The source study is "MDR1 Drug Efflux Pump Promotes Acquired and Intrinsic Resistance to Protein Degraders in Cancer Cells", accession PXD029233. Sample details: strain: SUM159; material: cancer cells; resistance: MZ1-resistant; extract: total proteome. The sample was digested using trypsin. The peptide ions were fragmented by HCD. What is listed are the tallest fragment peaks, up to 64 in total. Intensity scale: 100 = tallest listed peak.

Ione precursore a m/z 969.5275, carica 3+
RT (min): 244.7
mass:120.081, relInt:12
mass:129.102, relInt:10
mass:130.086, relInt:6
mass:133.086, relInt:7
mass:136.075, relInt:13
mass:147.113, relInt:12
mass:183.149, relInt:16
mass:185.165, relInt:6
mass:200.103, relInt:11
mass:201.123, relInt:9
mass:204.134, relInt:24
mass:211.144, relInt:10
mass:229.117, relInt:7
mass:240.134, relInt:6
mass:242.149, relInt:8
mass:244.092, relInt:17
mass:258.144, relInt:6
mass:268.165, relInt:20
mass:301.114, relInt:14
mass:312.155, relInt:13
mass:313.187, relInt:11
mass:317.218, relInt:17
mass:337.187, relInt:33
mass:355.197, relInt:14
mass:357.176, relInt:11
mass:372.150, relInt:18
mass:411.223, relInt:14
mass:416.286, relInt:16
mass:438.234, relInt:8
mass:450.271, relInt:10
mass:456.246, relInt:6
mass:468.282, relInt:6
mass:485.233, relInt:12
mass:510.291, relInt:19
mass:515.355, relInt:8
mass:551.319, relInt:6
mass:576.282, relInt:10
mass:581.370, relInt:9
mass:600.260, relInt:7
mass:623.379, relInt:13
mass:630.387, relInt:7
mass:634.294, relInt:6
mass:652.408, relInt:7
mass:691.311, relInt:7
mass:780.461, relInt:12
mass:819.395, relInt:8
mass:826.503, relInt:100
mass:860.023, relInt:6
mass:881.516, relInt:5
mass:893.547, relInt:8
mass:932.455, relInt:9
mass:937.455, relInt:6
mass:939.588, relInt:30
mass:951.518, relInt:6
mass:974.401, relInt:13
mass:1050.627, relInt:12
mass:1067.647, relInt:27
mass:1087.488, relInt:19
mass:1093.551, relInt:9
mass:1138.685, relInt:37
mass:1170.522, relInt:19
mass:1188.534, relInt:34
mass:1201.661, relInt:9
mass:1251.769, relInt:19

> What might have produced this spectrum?
DQGALDSSEALTPIGSLLAQLPVDVVIGK (prob. 99%)

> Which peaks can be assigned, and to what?
y8 at 826.50, y11 at 1138.69, b12 at 1188.53, y9 at 939.59, y10 at 1067.65, y2 at 204.13, internal PIG at 268.17, b12-H2O at 1170.52, y12 at 1251.77, b11 at 1087.49, internal PVDVV at 510.29, b4 at 372.15, y3 at 317.22, b2 at 244.09, y4 at 416.29, internal PI-CO at 183.15, b3 at 301.11, internal PIGS at 355.20, internal PVDV at 411.22, internal PVDVVI at 623.38, b10 at 974.40, internal PVD at 312.16, b5 at 485.23, y1 at 147.11, y10-NH3 at 1050.63, internal GALD at 357.18, internal LAQ at 313.19, internal AQ at 200.10, internal PI at 211.14, y1-H2O at 129.10, internal SL at 201.12, internal QL at 242.15, y5 at 515.36, b6 at 600.26, internal LD at 229.12, y6 at 630.39, y1-NH3 at 130.09, internal IGS at 258.14, internal PIGSL at 468.28, y17(2+) at 860.02, internal IGS-H2O at 240.13

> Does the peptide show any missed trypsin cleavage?
No missed cleavages.

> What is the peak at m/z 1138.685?
At m/z 1138.685 the ion is y11, which denotes the last 11 residues (AQLPVDVVIGK), charge 1+.